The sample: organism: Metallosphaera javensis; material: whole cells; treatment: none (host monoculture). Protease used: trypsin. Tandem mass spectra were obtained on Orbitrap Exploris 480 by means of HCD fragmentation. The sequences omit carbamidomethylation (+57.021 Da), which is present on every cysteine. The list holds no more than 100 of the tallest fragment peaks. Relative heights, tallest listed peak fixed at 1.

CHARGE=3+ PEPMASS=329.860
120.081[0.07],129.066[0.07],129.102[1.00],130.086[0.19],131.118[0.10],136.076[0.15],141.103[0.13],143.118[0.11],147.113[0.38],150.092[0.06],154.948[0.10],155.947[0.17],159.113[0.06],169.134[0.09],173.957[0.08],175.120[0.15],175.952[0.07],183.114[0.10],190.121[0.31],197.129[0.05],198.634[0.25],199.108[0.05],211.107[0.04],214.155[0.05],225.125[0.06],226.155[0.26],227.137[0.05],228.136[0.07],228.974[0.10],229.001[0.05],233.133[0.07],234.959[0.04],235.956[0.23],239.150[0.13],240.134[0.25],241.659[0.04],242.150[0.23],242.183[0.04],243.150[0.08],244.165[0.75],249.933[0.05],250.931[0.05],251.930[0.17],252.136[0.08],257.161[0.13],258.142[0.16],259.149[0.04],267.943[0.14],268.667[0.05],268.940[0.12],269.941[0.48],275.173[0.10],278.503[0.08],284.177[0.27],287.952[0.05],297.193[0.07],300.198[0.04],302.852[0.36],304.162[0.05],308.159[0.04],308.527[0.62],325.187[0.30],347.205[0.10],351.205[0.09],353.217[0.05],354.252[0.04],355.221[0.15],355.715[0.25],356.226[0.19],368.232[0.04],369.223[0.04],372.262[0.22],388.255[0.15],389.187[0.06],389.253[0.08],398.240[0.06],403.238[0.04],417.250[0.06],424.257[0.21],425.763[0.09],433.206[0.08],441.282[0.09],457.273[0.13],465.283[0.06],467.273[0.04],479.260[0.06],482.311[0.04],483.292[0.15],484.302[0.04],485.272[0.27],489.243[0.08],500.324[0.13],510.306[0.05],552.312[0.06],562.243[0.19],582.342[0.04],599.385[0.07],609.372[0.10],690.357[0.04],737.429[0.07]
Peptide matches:
#1 M(+15.99)LQVQKPK 99%
Mods: oxidation on M1
Matched intensity: 38%
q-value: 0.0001
Residues whose order the peaks leave open: M1-Q3
Annotated peaks:
- y1, 147.113
- y2, 244.165
- y3, 372.262
- y4, 500.324
- y5, 599.385
- y5^2+, 300.198
- b3, 389.187
- y1-H2O, 129.102
- y1-NH3, 130.086
- y2-H2O, 226.155
- y2-NH3, 227.137
- y3-H2O, 354.252
- y4-H2O, 482.311
- y4-NH3, 483.292
- y4-NH3^2+, 242.150
- y6-NH3^2+, 355.715
- b2-CH4SO, 197.129
- b3-CH4SO, 325.187
- b4-CH4SO, 424.257
- b5-CH4SO, 552.312
- a2, 233.133
- parent-CH4SO^3+, 308.527